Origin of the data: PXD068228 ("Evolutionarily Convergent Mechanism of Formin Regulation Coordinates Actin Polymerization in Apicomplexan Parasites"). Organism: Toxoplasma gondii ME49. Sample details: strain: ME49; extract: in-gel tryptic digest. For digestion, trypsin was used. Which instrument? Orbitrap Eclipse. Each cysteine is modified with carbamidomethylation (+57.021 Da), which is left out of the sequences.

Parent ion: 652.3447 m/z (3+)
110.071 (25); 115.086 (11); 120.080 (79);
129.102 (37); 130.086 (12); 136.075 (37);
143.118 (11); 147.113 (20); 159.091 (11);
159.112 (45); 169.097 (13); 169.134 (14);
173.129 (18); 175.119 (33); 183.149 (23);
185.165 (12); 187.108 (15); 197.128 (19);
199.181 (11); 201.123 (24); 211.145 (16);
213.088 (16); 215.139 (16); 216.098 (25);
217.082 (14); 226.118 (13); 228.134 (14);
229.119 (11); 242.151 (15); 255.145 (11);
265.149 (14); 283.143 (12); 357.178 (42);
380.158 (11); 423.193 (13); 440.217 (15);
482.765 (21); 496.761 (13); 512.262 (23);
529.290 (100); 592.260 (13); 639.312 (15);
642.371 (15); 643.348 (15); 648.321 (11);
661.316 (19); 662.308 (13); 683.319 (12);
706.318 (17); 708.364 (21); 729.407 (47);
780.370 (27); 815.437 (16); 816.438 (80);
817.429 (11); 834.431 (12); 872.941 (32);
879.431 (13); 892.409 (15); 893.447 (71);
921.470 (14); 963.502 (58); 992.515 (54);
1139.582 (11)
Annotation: 120.08 Imm-F; 159.09 Imm-W; 169.10 int(PA); 173.13 int(SL-CO); 175.12 y1; 183.15 a2; 201.12 int(SL); 211.15 b2; 228.13 int(AGV); 265.15 y4^2; 496.76 b10^2; 512.26 y4-NH3; 529.29 y4; 642.37 y5; 648.32 b13-H2O^2; 708.36 b6; 729.41 y6; 816.44 y7; 872.94 y16^2; 893.45 b9; 921.47 y17^2; 963.50 y8; 992.52 b10; 1139.58 b11
Match: LPPREDGAGVFSSLPAWR (99%)
Modified residues: none; Precursor mass error: +3.2 ppm; Intensity explained: 53%; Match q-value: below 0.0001; Protein: N-acyl-phosphatidylethanolamine-hydrolyzing phospholipase D family protein (TGME49_320490, A0A125YX08); Location: 1096-1113; Measured neutral mass: 1954.012 Da; Stretches of unproven order: P3-D6, G7-G9, P15-W17